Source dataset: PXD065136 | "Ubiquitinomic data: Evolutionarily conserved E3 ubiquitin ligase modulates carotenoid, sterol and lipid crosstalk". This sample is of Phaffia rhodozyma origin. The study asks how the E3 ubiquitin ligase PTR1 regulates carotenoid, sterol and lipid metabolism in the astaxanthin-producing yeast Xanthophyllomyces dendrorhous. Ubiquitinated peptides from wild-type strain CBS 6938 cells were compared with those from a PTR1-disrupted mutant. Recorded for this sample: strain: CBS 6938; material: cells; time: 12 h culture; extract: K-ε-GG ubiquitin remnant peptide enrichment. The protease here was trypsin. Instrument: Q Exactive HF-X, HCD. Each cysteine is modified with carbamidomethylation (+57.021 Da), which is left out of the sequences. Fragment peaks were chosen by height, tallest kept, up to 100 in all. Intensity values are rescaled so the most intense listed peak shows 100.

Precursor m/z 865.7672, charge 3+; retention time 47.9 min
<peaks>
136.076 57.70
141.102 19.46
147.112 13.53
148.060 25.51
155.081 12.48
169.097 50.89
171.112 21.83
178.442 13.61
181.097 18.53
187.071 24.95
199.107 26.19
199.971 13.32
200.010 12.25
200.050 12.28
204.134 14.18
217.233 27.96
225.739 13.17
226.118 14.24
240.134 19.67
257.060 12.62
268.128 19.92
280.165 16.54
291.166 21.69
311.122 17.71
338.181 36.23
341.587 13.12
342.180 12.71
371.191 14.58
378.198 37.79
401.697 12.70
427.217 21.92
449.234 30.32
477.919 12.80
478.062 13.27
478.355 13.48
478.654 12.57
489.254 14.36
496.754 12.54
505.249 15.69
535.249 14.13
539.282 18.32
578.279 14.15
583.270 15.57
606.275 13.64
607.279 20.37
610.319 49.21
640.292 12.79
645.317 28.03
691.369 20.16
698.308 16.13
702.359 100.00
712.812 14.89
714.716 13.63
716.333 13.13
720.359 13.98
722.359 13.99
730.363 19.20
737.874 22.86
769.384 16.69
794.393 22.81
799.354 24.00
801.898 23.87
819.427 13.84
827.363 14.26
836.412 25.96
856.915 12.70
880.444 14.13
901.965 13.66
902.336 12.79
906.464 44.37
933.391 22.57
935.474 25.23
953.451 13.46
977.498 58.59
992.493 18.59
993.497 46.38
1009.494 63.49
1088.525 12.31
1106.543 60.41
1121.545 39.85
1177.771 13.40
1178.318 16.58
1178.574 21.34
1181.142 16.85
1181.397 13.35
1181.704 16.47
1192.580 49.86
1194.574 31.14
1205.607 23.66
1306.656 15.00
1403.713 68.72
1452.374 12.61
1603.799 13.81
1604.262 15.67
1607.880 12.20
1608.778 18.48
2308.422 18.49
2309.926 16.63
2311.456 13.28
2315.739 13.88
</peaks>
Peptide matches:
  APAPTTAPEVGEAPTVEASQK[GG]ASSGK, high, 99%
Modifications: a diglycine remnant of ubiquitin on K21 | Chemical formula: C109H179N31O42 | Calculated mass: 2594.2824 Da | Mass error: -1.0 ppm | Matched intensity: 52% | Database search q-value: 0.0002 | From protein: Uncharacterized conserved protein (A0A0F7SU80) | Organism: Phaffia rhodozyma | Precursor neutral mass: 2594.280 Da | Order not fixed by the main ion series: A1-P2, P4-T6, P8-E9
Labelled peaks:
a2+: 141.102
y1+: 147.112
b2+: 169.097
int(PT-CO): 171.112
int(PT-H2O): 181.097
int(GE): 187.071
int(PT): 199.107
y2+: 204.134
b3+: 240.134
y3+: 291.166
int(APTT): 371.191
y4+: 378.198
int(PTVE): 427.217
y5+: 449.234
y9++: 489.254
b6+: 539.282
int(PEVGEA): 583.270
b7+: 610.319
y12-NH3++: 645.317
y6+: 691.369
y13++: 702.359
y14++: 737.874
y7+: 819.427
b9+: 836.412
y17++: 880.444
y8+: 906.464
b10+: 935.474
y9+: 977.498
b11+: 992.493
y19++: 993.497
y10-H2O+: 1088.525
y10+: 1106.543
b12+: 1121.545
y23++: 1178.574
b13+: 1192.580
y11+: 1205.607
y12+: 1306.656
y13+: 1403.713
y15+: 1603.799